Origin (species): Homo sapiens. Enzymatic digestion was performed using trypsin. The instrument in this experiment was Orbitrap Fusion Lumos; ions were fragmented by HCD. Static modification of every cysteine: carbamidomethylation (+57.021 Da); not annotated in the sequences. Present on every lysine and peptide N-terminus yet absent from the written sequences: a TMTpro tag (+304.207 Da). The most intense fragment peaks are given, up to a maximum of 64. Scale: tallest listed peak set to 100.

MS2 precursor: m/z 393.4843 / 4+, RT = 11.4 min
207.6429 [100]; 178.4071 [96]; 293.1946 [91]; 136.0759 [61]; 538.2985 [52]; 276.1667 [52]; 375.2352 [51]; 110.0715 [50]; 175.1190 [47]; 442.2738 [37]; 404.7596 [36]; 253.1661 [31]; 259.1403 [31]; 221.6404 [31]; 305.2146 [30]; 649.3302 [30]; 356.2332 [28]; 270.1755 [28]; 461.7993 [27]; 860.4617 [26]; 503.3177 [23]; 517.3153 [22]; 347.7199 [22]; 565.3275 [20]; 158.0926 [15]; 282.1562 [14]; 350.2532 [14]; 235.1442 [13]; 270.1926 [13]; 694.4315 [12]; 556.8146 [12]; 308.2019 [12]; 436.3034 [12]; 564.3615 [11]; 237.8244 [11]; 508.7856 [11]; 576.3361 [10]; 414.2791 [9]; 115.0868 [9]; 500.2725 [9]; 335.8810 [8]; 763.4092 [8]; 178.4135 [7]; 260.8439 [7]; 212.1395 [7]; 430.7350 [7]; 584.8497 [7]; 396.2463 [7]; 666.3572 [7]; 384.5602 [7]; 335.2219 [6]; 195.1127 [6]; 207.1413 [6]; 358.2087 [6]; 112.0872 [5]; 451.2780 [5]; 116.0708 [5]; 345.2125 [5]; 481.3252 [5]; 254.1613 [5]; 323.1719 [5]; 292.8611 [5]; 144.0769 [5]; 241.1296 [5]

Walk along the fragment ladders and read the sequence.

Charge 4+ and m/z 393.4843 put the neutral mass of the precursor at 1569.908 Da.

The y series goes from the C-terminus, and its starting value is water plus a proton (19.018):
y1 175.1190: +156.1012 = R
y2 276.1667: +101.0477 = T
y3 375.2352: +99.0685 = V
y4 538.2985: +163.0633 = Y
y5 666.3572: +128.0587 = Q
y6 763.4092: +97.0520 = P
y7 860.4617: +97.0525 = P
From the last y ion to the whole peptide (MH+): 710.45 = residues not identified by this step

Result: [710.45 Da]PPQYVTR, incomplete where a mass is shown.

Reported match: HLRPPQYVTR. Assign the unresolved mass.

710.45: [TMTpro]-HLR, 710.451 by calculation
Peptide mass: 1569.906 Da (calculated).

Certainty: 0.99
Fragment assignments:
ion	m/z
y(1) +R	175.1190
y(2) +T	276.1667
y(3) +V	375.2352
y(4) +Y	538.2985
y(5) +Q	666.3572
y(6) +P	763.4092
y(7) +P	860.4617
y(7)++	430.7350
y(8)++ +R	508.7856
y(9)++ +L	565.3275
b(1) +H	442.2738
b(1)++	221.6404
b(3)++ +LR	356.2332
b(3)+++	237.8244
b(4)++ +P	404.7596
b(4)+++	270.1755
b(6)++ +PQ	517.3153
b(6)+++	345.2125
y(1)-NH3	158.0926
y(2)-NH3	259.1403
y(3)-NH3	358.2087
y(5)-NH3	649.3302
y(8)-NH3++	500.2725
y(9)-NH3++	556.8146
b(3)-NH3	694.4315
b(3)-NH3++	347.7199
b(4)-NH3++	396.2463
a(1)	414.2791
int PP	195.1127
int RP	254.1613
int LR	270.1926
int PPQ	323.1719
imm H	110.0715
imm R-NH3	112.0872
imm Y	136.0759
whole tag	305.2146